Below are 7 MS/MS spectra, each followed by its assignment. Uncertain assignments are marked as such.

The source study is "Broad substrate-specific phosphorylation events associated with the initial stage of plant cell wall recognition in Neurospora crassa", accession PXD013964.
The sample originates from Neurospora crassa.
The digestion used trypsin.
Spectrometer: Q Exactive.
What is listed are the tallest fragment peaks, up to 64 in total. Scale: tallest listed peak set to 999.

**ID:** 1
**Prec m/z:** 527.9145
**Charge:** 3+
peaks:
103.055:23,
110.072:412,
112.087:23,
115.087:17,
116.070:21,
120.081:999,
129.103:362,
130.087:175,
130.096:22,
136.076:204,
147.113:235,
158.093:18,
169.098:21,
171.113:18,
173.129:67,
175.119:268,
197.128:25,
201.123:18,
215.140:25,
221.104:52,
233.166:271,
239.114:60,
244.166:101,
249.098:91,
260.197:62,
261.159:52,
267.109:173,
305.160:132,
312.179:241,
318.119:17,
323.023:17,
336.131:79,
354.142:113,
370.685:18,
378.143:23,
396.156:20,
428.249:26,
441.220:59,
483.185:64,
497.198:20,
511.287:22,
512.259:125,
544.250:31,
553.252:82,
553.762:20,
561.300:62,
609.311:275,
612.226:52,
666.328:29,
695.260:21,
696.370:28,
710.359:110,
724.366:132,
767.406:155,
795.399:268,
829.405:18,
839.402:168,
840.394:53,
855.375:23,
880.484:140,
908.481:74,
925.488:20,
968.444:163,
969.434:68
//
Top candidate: FLSEHEETPAEHR, confident
Peaks accounted for:
mz,ion
175.119,y(1)
312.179,y(2)
441.220,y(3)
512.259,y(4)
609.311,y(5)
305.160,y(5)++
710.359,y(6)
839.402,y(7)
968.444,y(8)
553.252,y(9)++
261.159,b(2)
158.093,y(1)-NH3
544.250,y(9)-H2O++
233.166,a(2)
169.098,int PA
173.129,int LS-CO
201.123,int LS
239.114,int EH-CO
249.098,int EH-H2O
267.109,int EH
336.131,int SEH-H2O
354.142,int SEH
483.185,int SEHE
497.198,int HEET
110.072,imm. H
112.087,imm. R-NH3
120.081,imm. F

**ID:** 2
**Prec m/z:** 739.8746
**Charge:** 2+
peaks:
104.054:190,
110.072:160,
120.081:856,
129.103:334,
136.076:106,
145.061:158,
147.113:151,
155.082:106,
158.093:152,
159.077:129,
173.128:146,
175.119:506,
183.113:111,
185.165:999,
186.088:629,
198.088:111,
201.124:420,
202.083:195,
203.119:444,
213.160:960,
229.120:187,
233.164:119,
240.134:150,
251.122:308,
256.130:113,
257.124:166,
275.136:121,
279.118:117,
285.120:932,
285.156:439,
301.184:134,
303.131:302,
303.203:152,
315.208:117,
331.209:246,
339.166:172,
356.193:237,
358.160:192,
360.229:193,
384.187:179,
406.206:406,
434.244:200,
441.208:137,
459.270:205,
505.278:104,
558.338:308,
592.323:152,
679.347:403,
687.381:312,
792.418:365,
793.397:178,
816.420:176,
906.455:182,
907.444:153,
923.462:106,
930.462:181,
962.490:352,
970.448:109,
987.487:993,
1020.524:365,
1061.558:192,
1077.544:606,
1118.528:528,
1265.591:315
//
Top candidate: SGGTVGPMLSSAMGVK, confident
Peaks accounted for:
mz,ion
147.113,y(1)
303.203,y(3)
434.244,y(4)
505.278,y(5)
679.347,y(7)
923.462,y(9)
1020.524,y(10)
1077.544,y(11)
145.061,b(2)
202.083,b(3)
303.131,b(4)
129.103,y(1)-H2O
906.455,y(9)-NH3
285.120,b(4)-H2O
384.187,b(5)-H2O
441.208,b(6)-H2O
275.136,a(4)
104.054,imm. M

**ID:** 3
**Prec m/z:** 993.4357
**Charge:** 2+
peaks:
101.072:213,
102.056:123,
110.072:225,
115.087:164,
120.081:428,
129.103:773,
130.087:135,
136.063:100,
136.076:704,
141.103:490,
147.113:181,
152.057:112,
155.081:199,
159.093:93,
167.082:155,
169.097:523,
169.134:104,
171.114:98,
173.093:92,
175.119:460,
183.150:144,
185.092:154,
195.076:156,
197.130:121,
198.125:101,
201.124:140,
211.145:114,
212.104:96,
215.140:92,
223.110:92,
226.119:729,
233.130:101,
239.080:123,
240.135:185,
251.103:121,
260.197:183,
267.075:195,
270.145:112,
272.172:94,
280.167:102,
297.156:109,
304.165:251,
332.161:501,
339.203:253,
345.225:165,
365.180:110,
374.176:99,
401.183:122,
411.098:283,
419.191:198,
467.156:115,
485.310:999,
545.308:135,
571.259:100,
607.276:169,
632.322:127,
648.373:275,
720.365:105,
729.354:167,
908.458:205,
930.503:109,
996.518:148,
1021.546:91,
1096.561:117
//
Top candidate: S[+79.9663]VYSSTMELMEYPQIK, confident
Peaks accounted for:
mz,ion
147.113,y(1)
260.197,y(2)
485.310,y(4)
648.373,y(5)
908.458,y(7)
1021.546,y(8)
267.075,b(2)
129.103,y(1)-H2O
130.087,y(1)-NH3
169.097,b(2)-H3PO4
332.161,b(3)-H3PO4
419.191,b(4)-H3PO4
607.276,b(6)-H3PO4
239.080,a(2)
339.203,int PQI
374.176,int MEL
101.072,imm. Q
102.056,imm. E
136.076,imm. Y

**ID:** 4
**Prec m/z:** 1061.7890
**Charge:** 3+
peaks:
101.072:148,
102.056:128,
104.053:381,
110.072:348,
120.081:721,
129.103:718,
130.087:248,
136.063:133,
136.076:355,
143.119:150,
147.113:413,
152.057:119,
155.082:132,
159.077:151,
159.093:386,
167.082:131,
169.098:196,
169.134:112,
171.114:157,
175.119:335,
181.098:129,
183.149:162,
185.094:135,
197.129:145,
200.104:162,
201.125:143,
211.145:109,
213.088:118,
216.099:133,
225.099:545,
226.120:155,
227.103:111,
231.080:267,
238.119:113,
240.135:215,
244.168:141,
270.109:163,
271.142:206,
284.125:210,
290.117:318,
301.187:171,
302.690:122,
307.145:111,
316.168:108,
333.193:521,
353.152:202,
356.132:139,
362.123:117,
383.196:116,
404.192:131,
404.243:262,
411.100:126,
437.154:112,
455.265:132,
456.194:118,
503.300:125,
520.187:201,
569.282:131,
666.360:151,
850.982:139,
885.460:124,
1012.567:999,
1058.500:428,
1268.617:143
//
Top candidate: TGMM[+15.9949]T[+79.9663]PGDFASLQESHEGLSTEDYVAWK, doubtful; alternatively TGMM[+15.9949]TPGDFASLQES[+79.9663]HEGLSTEDYVAWK, doubtful; alternatively TGMM[+15.9949]TPGDFAS[+79.9663]LQESHEGLSTEDYVAWK, doubtful
Peaks accounted for (best match):
mz,ion
147.113,y(1)
333.193,y(2)
503.300,y(4)
666.360,y(5)
1268.617,y(11)
159.077,b(2)
290.117,b(3)
437.154,b(4)
129.103,y(1)-H2O
130.087,y(1)-NH3
316.168,y(2)-NH3
520.187,b(5)-H3PO4
270.109,int PGD
101.072,imm. Q
102.056,imm. E
104.053,imm. M
110.072,imm. H
120.081,imm. F
136.076,imm. Y
159.093,imm. W

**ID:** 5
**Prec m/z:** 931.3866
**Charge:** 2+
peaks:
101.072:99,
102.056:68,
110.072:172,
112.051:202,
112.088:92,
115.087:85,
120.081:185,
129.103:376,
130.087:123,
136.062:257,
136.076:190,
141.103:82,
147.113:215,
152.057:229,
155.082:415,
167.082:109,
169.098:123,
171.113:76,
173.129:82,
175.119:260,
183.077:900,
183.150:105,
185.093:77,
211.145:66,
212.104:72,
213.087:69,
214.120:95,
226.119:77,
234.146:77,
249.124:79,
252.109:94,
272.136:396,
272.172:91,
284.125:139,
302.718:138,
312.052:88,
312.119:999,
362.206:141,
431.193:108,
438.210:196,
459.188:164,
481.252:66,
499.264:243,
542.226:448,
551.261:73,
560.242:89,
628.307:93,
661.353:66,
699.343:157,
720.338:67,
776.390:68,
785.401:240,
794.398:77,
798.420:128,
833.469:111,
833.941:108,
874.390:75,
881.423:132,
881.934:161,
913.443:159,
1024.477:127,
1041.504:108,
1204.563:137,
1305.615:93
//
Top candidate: [+42.0106]-S[+79.9663]AEFTYQDVAEHNTK, confident
Peaks accounted for:
mz,ion
147.113,y(1)
362.206,y(3)
499.264,y(4)
628.307,y(5)
699.343,y(6)
798.420,y(7)
913.443,y(8)
1041.504,y(9)
1204.563,y(10)
1305.615,y(11)
129.103,y(1)-H2O
130.087,y(1)-NH3
481.252,y(4)-H2O
1024.477,y(9)-NH3
183.077,b(2)-H3PO4
312.119,b(3)-H3PO4
459.188,b(4)-H3PO4
560.242,b(5)-H3PO4
171.113,int VA
249.124,int FT
252.109,int HN
101.072,imm. Q
102.056,imm. E
110.072,imm. H
120.081,imm. F
136.076,imm. Y

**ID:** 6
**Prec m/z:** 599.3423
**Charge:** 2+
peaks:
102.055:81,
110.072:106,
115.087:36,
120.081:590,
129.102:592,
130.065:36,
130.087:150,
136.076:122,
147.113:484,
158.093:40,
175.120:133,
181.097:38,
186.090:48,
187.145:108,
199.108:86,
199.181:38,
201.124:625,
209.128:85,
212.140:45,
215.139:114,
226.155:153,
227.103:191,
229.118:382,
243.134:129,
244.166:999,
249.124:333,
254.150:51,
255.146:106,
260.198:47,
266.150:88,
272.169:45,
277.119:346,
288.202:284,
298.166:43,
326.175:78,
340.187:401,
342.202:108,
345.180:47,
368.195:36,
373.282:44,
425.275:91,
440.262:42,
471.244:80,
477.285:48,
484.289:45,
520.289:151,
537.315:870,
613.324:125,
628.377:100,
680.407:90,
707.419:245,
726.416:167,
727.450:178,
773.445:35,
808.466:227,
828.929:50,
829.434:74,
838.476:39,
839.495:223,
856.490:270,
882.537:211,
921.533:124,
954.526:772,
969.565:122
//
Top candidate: DLIEVLRDPK, confident
Peaks accounted for:
mz,ion
147.113,y(1)
244.166,y(2)
628.377,y(5)
727.450,y(6)
856.490,y(7)
969.565,y(8)
229.118,b(2)
342.202,b(3)
471.244,b(4)
839.495,b(7)
954.526,b(8)
129.102,y(1)-H2O
130.087,y(1)-NH3
226.155,y(2)-H2O
838.476,y(7)-H2O
201.124,a(2)
484.289,int VLRD
102.055,imm. E

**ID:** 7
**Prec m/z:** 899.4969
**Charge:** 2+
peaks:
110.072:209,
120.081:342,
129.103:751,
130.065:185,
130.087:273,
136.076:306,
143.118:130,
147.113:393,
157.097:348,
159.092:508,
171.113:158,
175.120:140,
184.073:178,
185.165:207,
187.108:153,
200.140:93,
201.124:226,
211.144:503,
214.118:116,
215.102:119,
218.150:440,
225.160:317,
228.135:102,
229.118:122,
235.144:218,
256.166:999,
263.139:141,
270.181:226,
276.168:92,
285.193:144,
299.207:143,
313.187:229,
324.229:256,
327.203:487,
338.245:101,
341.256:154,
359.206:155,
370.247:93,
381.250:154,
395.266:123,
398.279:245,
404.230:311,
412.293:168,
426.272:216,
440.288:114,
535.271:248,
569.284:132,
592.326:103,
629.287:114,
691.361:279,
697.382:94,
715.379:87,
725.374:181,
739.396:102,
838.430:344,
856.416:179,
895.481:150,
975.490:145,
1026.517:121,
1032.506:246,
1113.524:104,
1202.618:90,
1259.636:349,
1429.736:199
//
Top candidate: VGVIGLGGLGHFGVMWAK, confident
Peaks accounted for:
mz,ion
147.113,y(1)
218.150,y(2)
404.230,y(3)
535.271,y(4)
691.361,y(6)
838.430,y(7)
975.490,y(8)
1032.506,y(9)
1202.618,y(11)
1259.636,y(12)
1429.736,y(14)
715.379,y(14)++
157.097,b(2)
256.166,b(3)
426.272,b(5)
130.087,y(1)-NH3
200.140,y(2)-H2O
201.124,y(2)-NH3
129.103,a(2)
398.279,a(5)
143.118,int IG-CO
171.113,int IG
228.135,int GLG
270.181,int GVI
327.203,int GVIG
110.072,imm. H
120.081,imm. F
159.092,imm. W